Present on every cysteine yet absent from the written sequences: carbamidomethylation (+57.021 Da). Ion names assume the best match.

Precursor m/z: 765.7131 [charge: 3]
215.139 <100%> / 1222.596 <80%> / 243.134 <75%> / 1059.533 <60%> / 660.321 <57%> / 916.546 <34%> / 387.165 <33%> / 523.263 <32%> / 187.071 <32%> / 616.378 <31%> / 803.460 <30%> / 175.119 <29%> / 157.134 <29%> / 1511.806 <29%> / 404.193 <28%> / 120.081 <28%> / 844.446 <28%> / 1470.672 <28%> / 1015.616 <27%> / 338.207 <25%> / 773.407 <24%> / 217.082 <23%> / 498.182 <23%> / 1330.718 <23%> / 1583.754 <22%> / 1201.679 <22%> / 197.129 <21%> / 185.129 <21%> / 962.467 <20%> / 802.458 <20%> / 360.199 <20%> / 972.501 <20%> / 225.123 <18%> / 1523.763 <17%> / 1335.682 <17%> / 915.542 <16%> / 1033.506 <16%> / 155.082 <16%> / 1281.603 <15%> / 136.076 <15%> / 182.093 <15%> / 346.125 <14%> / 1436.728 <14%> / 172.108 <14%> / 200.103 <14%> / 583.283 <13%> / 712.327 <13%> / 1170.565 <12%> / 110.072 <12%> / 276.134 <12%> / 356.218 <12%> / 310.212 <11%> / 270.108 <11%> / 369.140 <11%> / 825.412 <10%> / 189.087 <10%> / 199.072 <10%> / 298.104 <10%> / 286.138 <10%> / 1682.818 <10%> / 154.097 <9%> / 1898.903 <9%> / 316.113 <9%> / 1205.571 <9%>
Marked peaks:
y1 +R: 175.119
y3 +AN: 360.199
y4 +Y: 523.263
y5 +H: 660.321
y6 +I: 773.407
y7 +A: 844.446
y8 +Q: 972.501
y9 +S: 1059.533
y10 +Y: 1222.596
y11 +L: 1335.682
y12 +T: 1436.728
y13 +S: 1523.763
b2 +EL: 243.134
b3 +I: 356.218
y10-NH3: 1205.571
b2-H2O: 225.123
b3-H2O: 338.207
a2: 215.139
internal IA-CO: 157.134
internal QA-CO: 172.108
internal IA: 185.129
internal ST: 189.087
internal SE-H2O: 199.072
internal QA: 200.103
internal SE: 217.082
internal SEE: 346.125
Imm-H: 110.072
Imm-Y: 136.076
Peptide matches:
1. ELIASEESTLYSQAIHYANR (very strong, 99%)
Explained intensity: 54% | Neutral mass: 2294.117 Da | Residues whose order the peaks leave open: E1-L2, A4-E7, A18-N19

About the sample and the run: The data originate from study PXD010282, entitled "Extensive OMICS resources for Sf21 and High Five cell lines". Organisms in this study: Spodoptera frugiperda and Trichoplusia ni. Experimental condition: strain: Sf21; material: cells; extract: tryptic peptides, high pH reversed-phase prefractionated; method: MaxQuant Andromeda peak list, HCD FTMS. Proteins were digested with trypsin. These are deconvoluted peaks, so an ion of higher charge, the precursor included, can appear at its 1+ m/z.